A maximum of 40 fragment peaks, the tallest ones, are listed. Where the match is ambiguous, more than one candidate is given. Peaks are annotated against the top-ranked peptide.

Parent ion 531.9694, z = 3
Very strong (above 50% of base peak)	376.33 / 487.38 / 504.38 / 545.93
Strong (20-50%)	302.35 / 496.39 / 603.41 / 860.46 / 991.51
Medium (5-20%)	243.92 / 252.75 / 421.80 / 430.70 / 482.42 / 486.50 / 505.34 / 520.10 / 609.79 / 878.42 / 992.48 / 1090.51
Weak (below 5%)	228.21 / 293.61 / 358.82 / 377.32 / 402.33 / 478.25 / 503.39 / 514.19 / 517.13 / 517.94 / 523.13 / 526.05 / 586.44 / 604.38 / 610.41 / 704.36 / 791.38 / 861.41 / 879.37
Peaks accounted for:
- y2^2, 252.75
- y3^2, 302.35
- y4^2, 358.82
- y1, 376.33
- y1 13C, 377.32
- y5^2, 402.33
- b6-H2O^2, 430.70
- b7-H2O^2, 487.38
- b7^2, 496.39
- y2, 504.38
- y2 13C, 505.34
- b8^2, 545.93
- y3-NH3, 586.44
- y3, 603.41
- y3 13C, 604.38
- b9^2, 609.79
- b4, 704.36
- b5, 791.38
- b6-H2O, 860.46
- b6-H2O 13C, 861.41
- b6, 878.42
- b6 13C, 879.37
- b7, 991.51
- b7 13C, 992.48
- b8, 1090.51
Possible sequences:
  [TMT6plex]-LDDMSSIVQK[TMT6plex] (99%)
PTMs: a TMT 6/10/11-plex tag on the N-terminus and a TMT 6/10/11-plex tag on K10
Chemical formula: C63[13C]8H122N14[15N]2O22S
Precursor mass error: +0.9 ppm
Intensity explained: 90%
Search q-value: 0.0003
Protein: Nuclear RNA export factor 1 (NXF1, Q9UBU9)
Location: 280-289
Observed mass: 1592.886 Da
Stretches of unproven order: L1-M4

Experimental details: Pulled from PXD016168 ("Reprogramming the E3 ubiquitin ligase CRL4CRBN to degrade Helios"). Organism: Homo sapiens. Recorded for this sample: run type: fraction series; strain: Jurkat; material: cells; health: T-cell acute lymphoblastic leukemia cell line; time: 4 hours; tmt channels: vehicle (DMSO) x3, ALV1 1 µM, ALV2 1 µM; fraction: 3. Protein cleavage by trypsin. MS2 spectra: CID, acquired on Orbitrap Fusion Lumos. Fragment masses are of low resolution, good to about 0.5 m/z.